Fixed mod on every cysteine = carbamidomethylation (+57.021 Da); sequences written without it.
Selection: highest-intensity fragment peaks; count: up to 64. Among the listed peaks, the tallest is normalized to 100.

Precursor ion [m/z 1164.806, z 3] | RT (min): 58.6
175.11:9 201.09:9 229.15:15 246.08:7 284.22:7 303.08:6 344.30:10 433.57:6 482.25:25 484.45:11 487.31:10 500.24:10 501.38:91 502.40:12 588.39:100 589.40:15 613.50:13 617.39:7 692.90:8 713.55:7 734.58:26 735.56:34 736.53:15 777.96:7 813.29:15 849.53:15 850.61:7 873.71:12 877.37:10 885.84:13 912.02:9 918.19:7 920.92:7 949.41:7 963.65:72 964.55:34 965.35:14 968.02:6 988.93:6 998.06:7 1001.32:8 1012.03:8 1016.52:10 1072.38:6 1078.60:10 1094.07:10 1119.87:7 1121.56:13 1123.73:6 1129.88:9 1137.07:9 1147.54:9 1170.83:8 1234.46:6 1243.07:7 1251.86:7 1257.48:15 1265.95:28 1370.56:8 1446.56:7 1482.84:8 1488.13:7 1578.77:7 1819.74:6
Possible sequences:
1) VGDEVIVHCNQDDGDDEECNGGDPMFSPTQR: very strong
Theoretical neutral mass: 3491.3936 Da; Share of listed intensity explained: 61%; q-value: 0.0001; Source protein: Alcohol dehydrogenase (adhA, Q49134); Observed mass: 3491.396 Da
What each peak is: y1+ at 175.11, y2+ at 303.08, b5-H2O+ or y8++ at 482.25, y4-NH3+ at 484.45, b5+ at 500.24, y4+ at 501.38, y4+ iso1 at 502.40, y5+ at 588.39, y5+ iso1 at 589.40, b6+ at 613.50, y6+ at 735.56, y6+ iso1 at 736.53, b8+ at 849.53, b8+ iso1 at 850.61, b17++ at 949.41, y8+ at 963.65, y8+ iso1 at 964.55, y9+ at 1078.60, b19++ at 1094.07, y20++ at 1121.56, b10+ at 1123.73, b11+ at 1251.86, b23++ at 1265.95, b25-H2O++ at 1370.56, y14-NH3+ at 1578.77

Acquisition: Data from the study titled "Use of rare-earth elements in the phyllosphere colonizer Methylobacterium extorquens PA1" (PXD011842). Sample species: Methylorubrum extorquens PA1. Recorded for this sample: strain: PA1; material: bacterial cells. Digested with trypsin. Mass spectrometer: Orbitrap Fusion. Fragmentation method: HCD. The fragment scans are low resolution (about ±0.5 m/z).